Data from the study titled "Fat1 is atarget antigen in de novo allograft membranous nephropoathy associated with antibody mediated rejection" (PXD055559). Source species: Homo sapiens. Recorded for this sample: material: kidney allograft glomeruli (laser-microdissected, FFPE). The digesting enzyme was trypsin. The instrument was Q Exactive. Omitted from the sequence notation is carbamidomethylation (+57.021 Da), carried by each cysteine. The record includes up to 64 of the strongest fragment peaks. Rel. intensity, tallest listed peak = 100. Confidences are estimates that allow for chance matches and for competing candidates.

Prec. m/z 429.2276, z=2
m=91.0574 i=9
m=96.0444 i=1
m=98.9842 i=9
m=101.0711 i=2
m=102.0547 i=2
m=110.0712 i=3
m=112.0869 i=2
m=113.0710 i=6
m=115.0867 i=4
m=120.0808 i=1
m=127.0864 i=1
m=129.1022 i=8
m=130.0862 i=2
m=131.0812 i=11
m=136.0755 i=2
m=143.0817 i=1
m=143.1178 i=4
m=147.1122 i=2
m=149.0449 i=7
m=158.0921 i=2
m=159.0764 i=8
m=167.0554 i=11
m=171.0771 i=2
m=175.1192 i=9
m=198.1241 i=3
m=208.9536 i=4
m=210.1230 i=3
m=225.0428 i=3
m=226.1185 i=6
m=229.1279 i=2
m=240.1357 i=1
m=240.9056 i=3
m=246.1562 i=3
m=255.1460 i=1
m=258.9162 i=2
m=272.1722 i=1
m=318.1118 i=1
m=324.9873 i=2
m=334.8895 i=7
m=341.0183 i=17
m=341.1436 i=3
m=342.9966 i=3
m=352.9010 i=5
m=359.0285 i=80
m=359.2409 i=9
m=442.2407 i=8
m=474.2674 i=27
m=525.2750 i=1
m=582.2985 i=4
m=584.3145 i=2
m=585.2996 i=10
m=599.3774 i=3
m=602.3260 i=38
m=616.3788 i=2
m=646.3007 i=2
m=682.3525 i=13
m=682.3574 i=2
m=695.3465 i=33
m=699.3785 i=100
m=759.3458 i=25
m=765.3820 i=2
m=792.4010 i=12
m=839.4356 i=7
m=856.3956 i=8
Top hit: GTPQDLAR, probability 0.99
PTMs: none
Elemental formula: C35H60N12O13
Calculated mass: 856.4403 Da
From protein: Talin-1 (TLN1, Q9Y490)
Location: 1262-1269
Neutral mass: 856.441 Da
Residues whose order the peaks leave open: G1-T2
Annotation:
  175.1192 y(1) +R
  246.1562 y(2) +A
  359.2409 y(3) +L
  474.2674 y(4) +D
  602.3260 y(5) +Q
  699.3785 y(6) +P
  159.0764 b(2) +GT
  158.0921 y(1)-17
  229.1279 y(2)-17
  584.3145 y(5)-18
  585.2996 y(5)-17
  682.3525 y(6)-17
  131.0812 a(2)
  198.1241 int PQ-28
  226.1185 int PQ
  341.1436 int PQD
  101.0711 imm(Q)
  112.0869 imm(R-17)